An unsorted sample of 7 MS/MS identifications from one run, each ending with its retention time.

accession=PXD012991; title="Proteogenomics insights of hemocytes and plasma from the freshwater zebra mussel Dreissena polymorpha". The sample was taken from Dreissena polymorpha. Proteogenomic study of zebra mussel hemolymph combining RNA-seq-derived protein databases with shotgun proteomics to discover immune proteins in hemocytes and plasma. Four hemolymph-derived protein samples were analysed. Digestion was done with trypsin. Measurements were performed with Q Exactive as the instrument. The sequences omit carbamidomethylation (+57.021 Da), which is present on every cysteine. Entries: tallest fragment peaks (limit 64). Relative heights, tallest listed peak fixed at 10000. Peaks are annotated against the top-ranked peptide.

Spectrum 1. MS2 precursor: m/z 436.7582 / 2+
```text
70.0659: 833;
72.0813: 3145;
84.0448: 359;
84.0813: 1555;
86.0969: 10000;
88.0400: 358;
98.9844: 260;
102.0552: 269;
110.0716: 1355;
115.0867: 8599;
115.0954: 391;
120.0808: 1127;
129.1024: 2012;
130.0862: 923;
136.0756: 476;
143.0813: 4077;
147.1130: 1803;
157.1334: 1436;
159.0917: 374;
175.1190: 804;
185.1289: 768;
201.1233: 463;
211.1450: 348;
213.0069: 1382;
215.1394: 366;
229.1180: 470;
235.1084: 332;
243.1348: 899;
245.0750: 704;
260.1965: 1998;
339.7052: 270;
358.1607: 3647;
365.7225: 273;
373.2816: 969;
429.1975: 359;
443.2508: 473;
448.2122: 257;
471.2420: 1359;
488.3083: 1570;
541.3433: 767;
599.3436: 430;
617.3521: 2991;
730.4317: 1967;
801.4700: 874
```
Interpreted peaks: imm. E-H2O at 84.04, imm. K-NH3 at 84.08, imm. L/I at 86.10, imm. D at 88.04, imm. E at 102.06, a2 at 115.09, y1-H2O at 129.10, y1-NH3 at 130.09, b2 at 143.08, y1 at 147.11, int(AL-CO) at 157.13, int(AL) at 185.13, int(DL-CO) at 201.12, int(LE-CO) at 215.14, int(DL) at 229.12, int(LE) at 243.13, int(ED) at 245.08, y2 at 260.20, int(LED) at 358.16, y6 2+ at 365.72, y3 at 373.28, int(ALED) at 429.20, int(LEDL) at 471.24, y4 at 488.31, y5-H2O at 599.34, y5 at 617.35, y6 at 730.43, y7 at 801.47
ID: AALEDLLK
Est. probability: 0.99
Runners-up: -
RT: 63.8 min

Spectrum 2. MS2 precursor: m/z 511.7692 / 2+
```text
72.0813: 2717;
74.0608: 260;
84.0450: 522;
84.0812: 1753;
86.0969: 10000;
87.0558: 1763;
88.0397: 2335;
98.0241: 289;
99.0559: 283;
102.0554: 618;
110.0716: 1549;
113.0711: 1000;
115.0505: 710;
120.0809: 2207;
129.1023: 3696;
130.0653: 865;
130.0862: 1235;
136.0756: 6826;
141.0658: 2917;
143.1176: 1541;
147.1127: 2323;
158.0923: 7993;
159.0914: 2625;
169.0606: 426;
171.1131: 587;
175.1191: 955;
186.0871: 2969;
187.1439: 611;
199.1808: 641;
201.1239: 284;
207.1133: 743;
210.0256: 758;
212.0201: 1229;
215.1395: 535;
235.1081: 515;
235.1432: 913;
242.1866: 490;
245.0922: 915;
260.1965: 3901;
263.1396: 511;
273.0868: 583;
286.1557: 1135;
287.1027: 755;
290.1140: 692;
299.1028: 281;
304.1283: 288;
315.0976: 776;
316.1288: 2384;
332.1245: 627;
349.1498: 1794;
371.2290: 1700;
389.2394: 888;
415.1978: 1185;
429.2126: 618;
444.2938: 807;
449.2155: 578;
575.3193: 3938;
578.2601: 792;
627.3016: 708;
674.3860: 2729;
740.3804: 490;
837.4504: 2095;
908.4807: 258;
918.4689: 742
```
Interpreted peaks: imm. V at 72.08, imm. E-H2O at 84.05, imm. K-NH3 at 84.08, imm. L/I at 86.10, a1 at 87.06, imm. E at 102.06, y1-H2O at 129.10, y1-NH3 at 130.09, imm. Y at 136.08, y1 at 147.11, a2 at 158.09, imm. W at 159.09, b2-NH3 at 169.06, b2 at 186.09, int(AY-CO) at 207.11, int(AY) at 235.11, int(YV-CO) at 235.14, y2-H2O at 242.19, y2 at 260.20, int(YV) at 263.14, int(VW) at 286.16, int(WE) at 316.13, b3-NH3 at 332.12, b3 at 349.15, y3-H2O at 371.23, y3 at 389.24, int(VWE) at 415.20, int(WEL) at 429.21, int(YVW) at 449.22, y4 at 575.32, int(YVWE) at 578.26, y5 at 674.39, y6 at 837.45, y7 at 908.48
ID: NAYVWELK
Est. probability: 0.99
Runners-up: -
RT: 59.6 min

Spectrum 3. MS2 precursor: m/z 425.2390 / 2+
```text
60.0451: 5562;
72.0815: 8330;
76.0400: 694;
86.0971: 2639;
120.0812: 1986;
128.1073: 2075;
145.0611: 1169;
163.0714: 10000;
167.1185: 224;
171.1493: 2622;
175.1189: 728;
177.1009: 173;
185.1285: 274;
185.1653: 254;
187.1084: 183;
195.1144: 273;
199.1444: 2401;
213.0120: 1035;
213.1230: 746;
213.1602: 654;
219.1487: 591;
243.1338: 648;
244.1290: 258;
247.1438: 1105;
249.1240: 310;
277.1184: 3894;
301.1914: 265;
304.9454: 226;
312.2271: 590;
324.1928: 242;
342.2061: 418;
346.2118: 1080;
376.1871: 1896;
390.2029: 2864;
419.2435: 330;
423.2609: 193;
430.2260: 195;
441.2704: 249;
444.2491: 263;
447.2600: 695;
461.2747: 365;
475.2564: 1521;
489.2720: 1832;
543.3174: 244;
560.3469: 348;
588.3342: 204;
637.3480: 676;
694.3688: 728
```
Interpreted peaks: imm. S at 60.05, imm. V at 72.08, y1 at 76.04, imm. L/I at 86.10, imm. F at 120.08, y2-H2O at 145.06, y2 at 163.07, a2 at 171.15, int(LV-CO) at 185.17, int(VS) at 187.11, b2 at 199.14, int(LV) at 213.16, int(VF-CO) at 219.15, int(EL) at 243.13, y3-H2O at 244.13, int(VF) at 247.14, int(FE-CO) at 249.12, int(FE) at 277.12, b3 at 346.21, int(VFE) at 376.19, int(FEL) at 390.20, a4 at 447.26, b4 at 475.26, int(VFEL) at 489.27, a5 at 560.35, b5 at 588.33
ID: VVFELVSG
Est. probability: 0.99
Runners-up: -
RT: 77.3 min

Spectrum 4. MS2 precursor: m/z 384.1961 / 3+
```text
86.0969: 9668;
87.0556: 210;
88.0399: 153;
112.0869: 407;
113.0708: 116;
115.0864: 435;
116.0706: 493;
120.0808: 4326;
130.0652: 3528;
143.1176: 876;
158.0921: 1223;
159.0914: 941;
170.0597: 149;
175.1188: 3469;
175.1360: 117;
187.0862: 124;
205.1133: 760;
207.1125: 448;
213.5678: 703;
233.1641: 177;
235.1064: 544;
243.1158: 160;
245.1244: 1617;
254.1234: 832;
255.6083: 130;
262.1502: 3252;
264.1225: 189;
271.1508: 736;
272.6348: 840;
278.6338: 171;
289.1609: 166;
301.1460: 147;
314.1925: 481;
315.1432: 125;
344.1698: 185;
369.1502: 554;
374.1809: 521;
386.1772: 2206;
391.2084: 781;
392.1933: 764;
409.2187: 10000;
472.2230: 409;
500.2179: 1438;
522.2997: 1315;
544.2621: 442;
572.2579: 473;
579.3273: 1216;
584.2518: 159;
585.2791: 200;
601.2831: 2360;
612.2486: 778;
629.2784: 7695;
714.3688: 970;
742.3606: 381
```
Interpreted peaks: imm. L/I at 86.10, a1 at 87.06, imm. D at 88.04, imm. R-NH3 at 112.09, imm. F at 120.08, y1-NH3 at 158.09, imm. W at 159.09, y1 at 175.12, y3 2+ at 205.11, int(FS-CO) at 207.11, int(FS) at 235.11, y2-NH3 at 245.12, b2-NH3 at 254.12, y2 at 262.15, b2 at 271.15, b5 2+ at 315.14, b3-NH3 at 369.15, b3 at 386.18, y3-H2O at 391.21, y3-NH3 at 392.19, y3 at 409.22, y4 at 522.30, a4 at 544.26, b4 at 572.26, y5 at 579.33, a5 at 601.28, b5-NH3 at 612.25, b5 at 629.28, a6 at 714.37, b6 at 742.36
ID: NRDWGIFSR
Est. probability: 0.99
Runners-up: -
RT: 49.9 min

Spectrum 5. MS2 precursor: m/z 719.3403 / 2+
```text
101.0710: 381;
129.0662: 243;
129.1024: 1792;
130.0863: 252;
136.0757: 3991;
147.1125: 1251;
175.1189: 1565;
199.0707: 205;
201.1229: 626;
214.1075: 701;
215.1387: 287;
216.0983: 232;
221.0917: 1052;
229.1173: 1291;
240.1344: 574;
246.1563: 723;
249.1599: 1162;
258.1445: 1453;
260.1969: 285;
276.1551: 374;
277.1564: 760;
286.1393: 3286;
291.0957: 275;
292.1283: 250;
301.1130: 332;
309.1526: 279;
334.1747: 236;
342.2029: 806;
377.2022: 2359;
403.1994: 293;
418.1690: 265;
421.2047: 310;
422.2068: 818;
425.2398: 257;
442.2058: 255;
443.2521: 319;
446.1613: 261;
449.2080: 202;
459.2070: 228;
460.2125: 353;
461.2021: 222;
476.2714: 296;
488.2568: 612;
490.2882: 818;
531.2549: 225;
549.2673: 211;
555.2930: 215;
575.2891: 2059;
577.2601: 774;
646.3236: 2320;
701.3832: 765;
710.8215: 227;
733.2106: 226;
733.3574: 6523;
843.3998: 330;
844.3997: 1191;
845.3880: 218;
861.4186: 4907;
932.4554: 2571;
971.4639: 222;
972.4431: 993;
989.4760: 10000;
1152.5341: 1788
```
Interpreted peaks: imm. Q at 101.07, int(GA) at 129.07, imm. Y at 136.08, y1 at 175.12, int(DL-CO) at 201.12, int(QS) at 216.10, int(YG) at 221.09, int(DL) at 229.12, y2 at 246.16, int(LY-CO) at 249.16, a3 at 258.14, int(LY) at 277.16, b3 at 286.14, int(YGA) at 292.13, int(LYG) at 334.17, a4 at 421.20, y8-H2O 2+ at 422.21, b4 at 449.21, y4 at 488.26, a6 at 549.27, y5 at 575.29, b6 at 577.26, y6 at 646.32, prec-NH3 2+ at 710.82, y7 at 733.36, y8-H2O at 843.40, y8-NH3 at 844.40, b9-H2O at 845.39, y8 at 861.42, y9 at 932.46, y10-H2O at 971.46, y10-NH3 at 972.44, y10 at 989.48, y11 at 1152.53
ID: GDLYGAQSASNQAR
Est. probability: 0.99
Runners-up: -
RT: 28.3 min

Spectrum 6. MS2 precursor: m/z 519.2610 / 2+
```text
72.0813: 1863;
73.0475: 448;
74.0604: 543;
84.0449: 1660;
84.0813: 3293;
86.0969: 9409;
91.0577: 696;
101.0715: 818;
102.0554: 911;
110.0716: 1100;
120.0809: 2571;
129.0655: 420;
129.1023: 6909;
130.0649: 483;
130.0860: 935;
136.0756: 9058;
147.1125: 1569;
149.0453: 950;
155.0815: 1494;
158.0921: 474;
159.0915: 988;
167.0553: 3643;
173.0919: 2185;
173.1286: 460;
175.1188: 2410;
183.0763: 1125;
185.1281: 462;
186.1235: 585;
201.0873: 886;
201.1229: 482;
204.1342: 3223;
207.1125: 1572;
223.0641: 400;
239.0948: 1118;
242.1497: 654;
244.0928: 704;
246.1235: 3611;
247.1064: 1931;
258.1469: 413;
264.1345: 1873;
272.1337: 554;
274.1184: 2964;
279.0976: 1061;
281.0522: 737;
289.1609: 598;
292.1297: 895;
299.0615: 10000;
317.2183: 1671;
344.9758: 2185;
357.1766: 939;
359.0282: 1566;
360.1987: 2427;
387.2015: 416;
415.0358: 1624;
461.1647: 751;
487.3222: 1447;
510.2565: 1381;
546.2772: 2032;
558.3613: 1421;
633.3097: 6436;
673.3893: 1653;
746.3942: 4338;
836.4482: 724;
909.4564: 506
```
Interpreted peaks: imm. Q-NH3 at 84.04, imm. L/I at 86.10, a1 at 101.07, imm. Y at 136.08, y1-NH3 at 158.09, imm. W at 159.09, y1 at 175.12, a2 at 264.13, y2-NH3 at 272.13, b2-H2O at 274.12, y2 at 289.16, b2 at 292.13, y3 at 360.20, b3-H2O at 387.20, prec-H2O 2+ at 510.26, y4 at 546.28, y5 at 633.31, y6 at 746.39, y7 at 909.46
ID: QYISWANR
Est. probability: 0.99
Runners-up: -
RT: 45.0 min

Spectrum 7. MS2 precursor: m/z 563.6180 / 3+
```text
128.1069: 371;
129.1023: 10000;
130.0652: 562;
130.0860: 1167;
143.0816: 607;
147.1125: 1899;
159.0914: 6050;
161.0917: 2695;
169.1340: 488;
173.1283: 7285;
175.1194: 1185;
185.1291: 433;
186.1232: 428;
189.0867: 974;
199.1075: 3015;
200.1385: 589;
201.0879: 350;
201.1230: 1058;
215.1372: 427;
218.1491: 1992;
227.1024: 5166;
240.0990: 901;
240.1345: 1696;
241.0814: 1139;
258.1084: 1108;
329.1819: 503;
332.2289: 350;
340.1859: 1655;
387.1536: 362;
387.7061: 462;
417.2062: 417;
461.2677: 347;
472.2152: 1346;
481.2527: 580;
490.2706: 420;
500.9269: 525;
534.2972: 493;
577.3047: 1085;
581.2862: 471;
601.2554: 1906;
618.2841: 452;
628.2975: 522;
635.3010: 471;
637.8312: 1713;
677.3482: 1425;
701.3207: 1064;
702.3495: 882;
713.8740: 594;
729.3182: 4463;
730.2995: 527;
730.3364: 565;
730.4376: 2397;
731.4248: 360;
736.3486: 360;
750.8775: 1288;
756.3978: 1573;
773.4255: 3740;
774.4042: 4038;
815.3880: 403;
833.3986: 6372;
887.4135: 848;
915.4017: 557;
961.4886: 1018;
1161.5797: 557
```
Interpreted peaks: y1-H2O at 129.10, y1-NH3 at 130.09, y1 at 147.11, a2 at 161.09, b2 at 189.09, y2-H2O at 200.14, y2-NH3 at 201.12, y2 at 218.15, y3-H2O at 329.18, int(PEI) at 340.19, y8 2+ at 417.21, y9 2+ at 481.25, y11 2+ at 581.29, y6-NH3 at 618.28, y6 at 635.30, y12 2+ at 637.83, y13 2+ at 702.35, y7 at 736.35, y14 2+ at 750.88, y8-H2O at 815.39, y8 at 833.40, y9 at 961.49, y11 at 1161.58
ID: TSPEIAEKPTNSSEAK
Est. probability: 0.99
Runners-up: -
RT: 19.8 min